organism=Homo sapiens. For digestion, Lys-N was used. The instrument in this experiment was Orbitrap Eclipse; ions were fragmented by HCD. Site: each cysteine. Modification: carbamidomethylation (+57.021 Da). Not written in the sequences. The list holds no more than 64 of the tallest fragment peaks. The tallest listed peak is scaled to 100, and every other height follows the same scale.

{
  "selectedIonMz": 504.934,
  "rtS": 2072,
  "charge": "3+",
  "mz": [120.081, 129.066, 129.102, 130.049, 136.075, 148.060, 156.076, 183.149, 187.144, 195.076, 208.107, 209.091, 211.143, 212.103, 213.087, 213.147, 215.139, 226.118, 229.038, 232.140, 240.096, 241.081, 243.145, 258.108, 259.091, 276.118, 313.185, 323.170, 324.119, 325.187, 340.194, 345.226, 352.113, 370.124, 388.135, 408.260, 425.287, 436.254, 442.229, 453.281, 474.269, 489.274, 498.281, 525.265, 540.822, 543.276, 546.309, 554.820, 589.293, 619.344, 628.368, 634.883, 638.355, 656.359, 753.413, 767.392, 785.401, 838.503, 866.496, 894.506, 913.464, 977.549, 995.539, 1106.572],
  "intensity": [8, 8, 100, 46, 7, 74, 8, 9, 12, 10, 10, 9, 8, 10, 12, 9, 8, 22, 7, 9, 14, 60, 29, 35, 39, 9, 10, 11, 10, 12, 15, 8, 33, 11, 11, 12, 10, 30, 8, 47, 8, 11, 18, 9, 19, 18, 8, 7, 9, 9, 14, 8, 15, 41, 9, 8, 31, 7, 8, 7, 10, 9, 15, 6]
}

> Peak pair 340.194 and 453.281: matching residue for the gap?
That is a gap of 113.087, so it matches leucine or isoleucine (L/I) (residue mass 113.084).

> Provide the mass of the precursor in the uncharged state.
1511.780 Da. Working: subtract the proton mass 1.00728 from the m/z, then multiply by 3.

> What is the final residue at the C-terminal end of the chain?
Glutamate, E.

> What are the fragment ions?
* 130.05 = y(1)-H2O
* 148.06 = y(1)
* 183.15 = PL-CO internal
* 187.14 = TI-CO internal
* 211.14 = PL internal
* 212.10 = NP internal
* 215.14 = TI internal
* 226.12 = b(2)-NH3
* 243.15 = b(2)
* 258.11 = y(2)-H2O
* 259.09 = y(2)-NH3
* 276.12 = y(2)
* 313.19 = PSK internal
* 323.17 = b(3)-NH3
* 325.19 = NPL internal
* 340.19 = b(3)
* 388.14 = y(3)-NH3
* 425.29 = a(4)
* 436.25 = b(4)-NH3
* 442.23 = PSKE internal
* 453.28 = b(4)
* 489.27 = b(9)-H2O 2+
* 498.28 = b(9) 2+
* 543.28 = PSKET internal
* 546.31 = b(10)-NH3 2+
* 554.82 = b(10) 2+
* 619.34 = b(11) 2+
* 656.36 = PSKETI internal
* 894.51 = b(8)
* 977.55 = b(9)-H2O
* 995.54 = b(9)

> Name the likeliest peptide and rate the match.
KNPLPSKETIEQE (high)